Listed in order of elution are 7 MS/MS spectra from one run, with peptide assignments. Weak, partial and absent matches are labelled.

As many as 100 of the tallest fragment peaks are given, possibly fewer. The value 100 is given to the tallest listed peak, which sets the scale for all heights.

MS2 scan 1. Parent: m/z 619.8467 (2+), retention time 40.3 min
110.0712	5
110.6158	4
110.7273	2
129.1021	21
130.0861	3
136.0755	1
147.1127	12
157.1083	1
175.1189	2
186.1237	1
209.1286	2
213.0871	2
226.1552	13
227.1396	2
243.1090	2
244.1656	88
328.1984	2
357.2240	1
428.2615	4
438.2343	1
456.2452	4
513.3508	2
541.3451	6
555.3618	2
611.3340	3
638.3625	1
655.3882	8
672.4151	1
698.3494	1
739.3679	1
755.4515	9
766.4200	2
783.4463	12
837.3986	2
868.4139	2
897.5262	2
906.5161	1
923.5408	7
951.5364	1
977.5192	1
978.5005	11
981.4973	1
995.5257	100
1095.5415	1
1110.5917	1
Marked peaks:
ion	m/z
y1-H2O	129.1021
y1-NH3	130.0861
y1	147.1127
int(PD)	213.0871
y2-H2O	226.1552
y2-NH3	227.1396
int(NQ)	243.1090
y2	244.1656
b6^2	328.1984
b3	357.2240
b4	428.2615
y4-H2O	438.2343
y4	456.2452
a5	513.3508
b5	541.3451
precursor-NH3^2	611.3340
b6-NH3	638.3625
b6	655.3882
y6	698.3494
a7	755.4515
b7-NH3	766.4200
b7	783.4463
b9-H2O	977.5192
b9-NH3	978.5005
b9	995.5257
Proposed sequence: RSIAINQPDPK
Conf.: 99%
PTMs: none; Monoisotopic mass: 1237.6779 Da; Precursor mass error: +0.8 ppm; Cleavages seen: 7 of 10

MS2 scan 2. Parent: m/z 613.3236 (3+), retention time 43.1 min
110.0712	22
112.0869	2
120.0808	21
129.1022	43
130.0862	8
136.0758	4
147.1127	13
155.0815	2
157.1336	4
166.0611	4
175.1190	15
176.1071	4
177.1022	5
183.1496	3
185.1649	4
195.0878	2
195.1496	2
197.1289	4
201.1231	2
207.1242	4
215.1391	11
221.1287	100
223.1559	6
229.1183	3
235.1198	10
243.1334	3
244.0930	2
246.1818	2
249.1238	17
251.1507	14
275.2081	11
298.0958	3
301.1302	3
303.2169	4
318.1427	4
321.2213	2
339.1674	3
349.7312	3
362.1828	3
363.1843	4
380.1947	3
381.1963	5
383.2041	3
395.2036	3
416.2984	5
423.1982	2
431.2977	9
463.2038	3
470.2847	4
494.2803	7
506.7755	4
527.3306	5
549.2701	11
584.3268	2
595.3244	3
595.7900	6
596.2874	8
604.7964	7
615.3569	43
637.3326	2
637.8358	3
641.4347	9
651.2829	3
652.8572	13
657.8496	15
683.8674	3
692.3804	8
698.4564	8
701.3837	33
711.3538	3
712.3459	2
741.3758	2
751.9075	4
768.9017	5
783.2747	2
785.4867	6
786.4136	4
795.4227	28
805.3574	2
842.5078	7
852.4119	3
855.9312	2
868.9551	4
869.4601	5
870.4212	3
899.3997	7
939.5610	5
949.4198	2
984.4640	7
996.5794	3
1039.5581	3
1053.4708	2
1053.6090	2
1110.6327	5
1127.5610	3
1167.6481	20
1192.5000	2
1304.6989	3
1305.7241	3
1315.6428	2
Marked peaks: no ion series assigned
Proposed sequence: none found

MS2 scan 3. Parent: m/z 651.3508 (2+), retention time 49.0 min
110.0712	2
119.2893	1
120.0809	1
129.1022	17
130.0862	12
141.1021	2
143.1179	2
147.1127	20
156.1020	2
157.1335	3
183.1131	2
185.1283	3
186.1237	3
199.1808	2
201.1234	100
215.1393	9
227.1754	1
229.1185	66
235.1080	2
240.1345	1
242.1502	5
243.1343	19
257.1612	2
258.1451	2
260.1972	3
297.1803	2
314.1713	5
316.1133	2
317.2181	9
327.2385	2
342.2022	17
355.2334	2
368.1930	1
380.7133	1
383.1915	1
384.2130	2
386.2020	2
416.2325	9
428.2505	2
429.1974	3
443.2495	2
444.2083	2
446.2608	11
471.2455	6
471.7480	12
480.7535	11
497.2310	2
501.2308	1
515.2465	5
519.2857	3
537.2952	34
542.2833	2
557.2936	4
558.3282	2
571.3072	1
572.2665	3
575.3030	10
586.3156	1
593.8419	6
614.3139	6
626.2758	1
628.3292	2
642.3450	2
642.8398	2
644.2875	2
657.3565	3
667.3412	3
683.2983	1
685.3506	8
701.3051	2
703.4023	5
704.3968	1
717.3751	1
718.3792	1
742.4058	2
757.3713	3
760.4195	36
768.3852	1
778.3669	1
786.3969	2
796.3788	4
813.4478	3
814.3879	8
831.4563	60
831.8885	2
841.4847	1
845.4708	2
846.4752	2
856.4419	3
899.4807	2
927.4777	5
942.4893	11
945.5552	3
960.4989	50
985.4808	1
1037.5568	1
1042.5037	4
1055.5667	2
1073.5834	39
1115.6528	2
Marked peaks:
ion	m/z
y1-H2O	129.1022
y1-NH3	130.0862
y1	147.1127
int(GK)	186.1237
int(IL-CO)	199.1808
a2	201.1234
int(LE-CO)	215.1393
int(IL)	227.1754
b2	229.1185
int(KE-H2O)	240.1345
int(LE)	243.1343
int(AGK)	257.1612
int(KE)	258.1451
y2	260.1972
int(LEA)	314.1713
int(EEG)	316.1133
y3	317.2181
b3	342.2022
y7^2	380.7133
int(EAGK)	386.2020
y8^2	416.2325
y4-H2O	428.2505
int(EEGI)	429.1974
a4	443.2495
int(GKEE)	444.2083
y4	446.2608
b4	471.2455
y9-H2O^2	471.7480
y9^2	480.7535
y10^2	537.2952
b5	542.2833
y5-H2O	557.2936
y5	575.3030
y11^2	593.8419
precursor-H2O^2	642.3450
precursor-NH3^2	642.8398
y6	703.4023
y7-H2O	742.4058
y7	760.4195
y8-H2O	813.4478
y8	831.4563
b8	856.4419
y9-H2O	942.4893
y9	960.4989
b9	985.4808
b10	1042.5037
y10-H2O	1055.5667
y10	1073.5834
Proposed sequence: DILEAGKEEGIK
Conf.: 99%
PTMs: none; Monoisotopic mass: 1300.6874 Da; Precursor mass error: -0.3 ppm; Cleavages seen: 11 of 11

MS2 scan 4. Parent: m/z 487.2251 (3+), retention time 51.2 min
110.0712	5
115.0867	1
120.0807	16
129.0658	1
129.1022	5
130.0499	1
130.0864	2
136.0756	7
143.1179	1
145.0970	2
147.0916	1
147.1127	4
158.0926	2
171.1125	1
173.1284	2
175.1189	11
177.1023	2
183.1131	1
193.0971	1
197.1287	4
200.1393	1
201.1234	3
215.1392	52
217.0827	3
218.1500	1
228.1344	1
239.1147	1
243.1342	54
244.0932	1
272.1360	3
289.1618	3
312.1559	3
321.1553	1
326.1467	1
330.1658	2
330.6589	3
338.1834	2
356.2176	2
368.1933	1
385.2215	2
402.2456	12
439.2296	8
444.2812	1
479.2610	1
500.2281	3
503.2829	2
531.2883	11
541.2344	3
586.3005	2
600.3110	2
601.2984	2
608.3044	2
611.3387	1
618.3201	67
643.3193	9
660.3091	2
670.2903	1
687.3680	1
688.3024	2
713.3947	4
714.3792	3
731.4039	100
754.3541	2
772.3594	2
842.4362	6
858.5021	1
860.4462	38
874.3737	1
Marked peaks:
ion	m/z
immonium H	110.0712
immonium F	120.0807
immonium Y	136.0756
y1-NH3	158.0926
y1	175.1189
y2-NH3	321.1553
b3	326.1467
y2	338.1834
y3	439.2296
b6	541.2344
y4	586.3005
y5	643.3193
a7	660.3091
b7-H2O	670.2903
b7	688.3024
y6-H2O	754.3541
y6	772.3594
b9	874.3737
Proposed sequence: STHTGGFEGFTYR
Conf.: 99%
PTMs: none; Monoisotopic mass: 1458.6528 Da; Precursor mass error: +0.5 ppm; Cleavages seen: 8 of 12

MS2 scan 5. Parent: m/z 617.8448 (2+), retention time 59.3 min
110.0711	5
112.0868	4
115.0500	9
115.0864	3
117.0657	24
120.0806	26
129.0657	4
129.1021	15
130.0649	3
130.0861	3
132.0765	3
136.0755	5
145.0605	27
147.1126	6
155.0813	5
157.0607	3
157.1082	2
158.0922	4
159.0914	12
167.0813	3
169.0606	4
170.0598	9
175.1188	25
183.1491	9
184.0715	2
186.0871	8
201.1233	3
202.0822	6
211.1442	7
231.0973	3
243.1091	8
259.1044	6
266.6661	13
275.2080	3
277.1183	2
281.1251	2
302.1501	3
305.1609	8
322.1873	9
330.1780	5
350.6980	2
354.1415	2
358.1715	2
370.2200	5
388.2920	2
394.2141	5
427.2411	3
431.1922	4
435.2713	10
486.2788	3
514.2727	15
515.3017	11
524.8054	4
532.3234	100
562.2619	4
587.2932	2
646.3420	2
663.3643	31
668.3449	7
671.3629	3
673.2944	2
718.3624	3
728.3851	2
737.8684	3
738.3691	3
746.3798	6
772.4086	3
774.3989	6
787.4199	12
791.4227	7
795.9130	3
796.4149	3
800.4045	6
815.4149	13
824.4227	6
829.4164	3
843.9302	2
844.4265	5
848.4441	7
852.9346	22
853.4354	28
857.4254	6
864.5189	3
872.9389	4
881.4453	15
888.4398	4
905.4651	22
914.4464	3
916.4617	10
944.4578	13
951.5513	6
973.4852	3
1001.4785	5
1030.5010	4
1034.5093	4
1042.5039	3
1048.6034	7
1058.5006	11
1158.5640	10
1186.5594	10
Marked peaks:
ion	m/z
immonium F	120.0806
y1-H2O	129.1021
y1-NH3	130.0861
y1	147.1126
immonium W	159.0914
y2	275.2080
y3	388.2920
y9^2	524.8054
b6	718.3624
y7	864.5189
y8	951.5513
y9	1048.6034
Proposed sequence: WPSFVTEIKK
Conf.: 90%
PTMs: none; Monoisotopic mass: 1233.6758 Da; Precursor mass error: -0.6 ppm; Cleavages seen: 7 of 9

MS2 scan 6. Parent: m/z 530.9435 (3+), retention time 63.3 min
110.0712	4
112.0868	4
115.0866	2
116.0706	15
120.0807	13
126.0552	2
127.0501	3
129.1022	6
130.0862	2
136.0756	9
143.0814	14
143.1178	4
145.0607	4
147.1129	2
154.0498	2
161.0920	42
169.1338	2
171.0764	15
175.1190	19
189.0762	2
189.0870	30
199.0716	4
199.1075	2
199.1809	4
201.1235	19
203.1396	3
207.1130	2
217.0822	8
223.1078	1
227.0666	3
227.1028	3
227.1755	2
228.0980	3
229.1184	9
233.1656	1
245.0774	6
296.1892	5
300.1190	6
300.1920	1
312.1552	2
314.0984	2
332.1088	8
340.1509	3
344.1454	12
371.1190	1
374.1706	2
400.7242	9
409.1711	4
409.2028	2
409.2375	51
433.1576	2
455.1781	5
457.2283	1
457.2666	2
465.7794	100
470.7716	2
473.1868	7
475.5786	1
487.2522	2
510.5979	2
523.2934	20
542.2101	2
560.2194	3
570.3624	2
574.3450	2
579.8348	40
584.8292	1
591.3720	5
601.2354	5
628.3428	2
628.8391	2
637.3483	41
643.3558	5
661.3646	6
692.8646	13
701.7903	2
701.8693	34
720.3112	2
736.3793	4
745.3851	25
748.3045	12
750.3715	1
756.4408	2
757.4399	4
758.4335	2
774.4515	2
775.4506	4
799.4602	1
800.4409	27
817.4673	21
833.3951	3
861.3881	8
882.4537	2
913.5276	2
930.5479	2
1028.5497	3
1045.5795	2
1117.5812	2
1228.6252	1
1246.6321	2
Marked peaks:
ion	m/z
immonium R-NH3	112.0868
immonium F	120.0807
a2	161.0920
b2-H2O	171.0764
y1	175.1190
b2	189.0870
int(SE-H2O)	199.0716
int(PE-CO)	199.1075
int(DL-CO)	201.1235
int(SE)	217.0822
int(ED-H2O)	227.0666
int(PE)	227.1028
int(DL)	229.1184
int(ED)	245.0774
y4^2	296.1892
b3-H2O	300.1190
int(SED-H2O)	314.0984
int(SED)	332.1088
int(DLD)	344.1454
int(PEF)	374.1706
y6-NH3^2	400.7242
y6^2	409.2375
b4	433.1576
int(DLDI)	457.2283
y7-NH3^2	457.2666
y7^2	465.7794
int(EDLD)	473.1868
int(IPEF)	487.2522
y8^2	523.2934
y4-NH3	574.3450
y9^2	579.8348
y4	591.3720
y10-H2O^2	628.3428
y10-NH3^2	628.8391
y10^2	637.3483
int(PEFLR)	643.3558
y11-H2O^2	692.8646
y11^2	701.8693
y12-H2O^2	736.3793
y12^2	745.3851
y6-H2O	799.4602
y6-NH3	800.4409
y6	817.4673
y7-NH3	913.5276
y7	930.5479
y8-NH3	1028.5497
y8	1045.5795
Proposed sequence: TSEDLDIPEFLRR
Conf.: 99%
PTMs: none; Monoisotopic mass: 1589.8049 Da; Precursor mass error: +2.3 ppm; Cleavages seen: 9 of 12

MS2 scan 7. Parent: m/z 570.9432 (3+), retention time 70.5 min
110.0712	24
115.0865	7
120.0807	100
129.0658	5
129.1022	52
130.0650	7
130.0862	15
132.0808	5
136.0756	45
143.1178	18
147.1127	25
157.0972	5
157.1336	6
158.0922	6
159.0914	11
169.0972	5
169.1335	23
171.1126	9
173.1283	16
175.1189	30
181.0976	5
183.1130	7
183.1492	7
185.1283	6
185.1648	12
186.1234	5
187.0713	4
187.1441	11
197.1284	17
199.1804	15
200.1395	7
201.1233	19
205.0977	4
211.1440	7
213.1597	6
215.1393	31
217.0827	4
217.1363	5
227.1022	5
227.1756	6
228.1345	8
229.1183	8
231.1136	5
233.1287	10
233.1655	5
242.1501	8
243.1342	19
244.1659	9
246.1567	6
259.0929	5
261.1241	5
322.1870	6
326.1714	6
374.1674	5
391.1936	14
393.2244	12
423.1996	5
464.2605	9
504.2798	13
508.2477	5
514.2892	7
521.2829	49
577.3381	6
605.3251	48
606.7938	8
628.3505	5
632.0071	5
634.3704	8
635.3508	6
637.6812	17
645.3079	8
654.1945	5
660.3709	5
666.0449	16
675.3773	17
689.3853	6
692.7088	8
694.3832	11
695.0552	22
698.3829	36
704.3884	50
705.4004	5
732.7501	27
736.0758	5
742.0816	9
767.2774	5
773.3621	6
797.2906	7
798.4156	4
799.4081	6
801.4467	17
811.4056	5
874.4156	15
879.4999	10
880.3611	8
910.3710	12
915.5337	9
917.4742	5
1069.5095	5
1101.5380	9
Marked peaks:
ion	m/z
y1-NH3	158.0922
a2	173.1283
y1	175.1189
b2-H2O	183.1130
b2	201.1233
y3-NH3	374.1674
y3	391.1936
y4	504.2798
y5	605.3251
y6	704.3884
b7	797.2906
y7	801.4467
b8	910.3710
Proposed sequence: LSDSIDLLPVTISER with an iron(III) ion in place of three protons (+52.911 Da); the site is not settled
Conf.: 90%

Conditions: Protease for the digest: trypsin. Mass spectrometer: Orbitrap Exploris 480. Fragmentation method: HCD.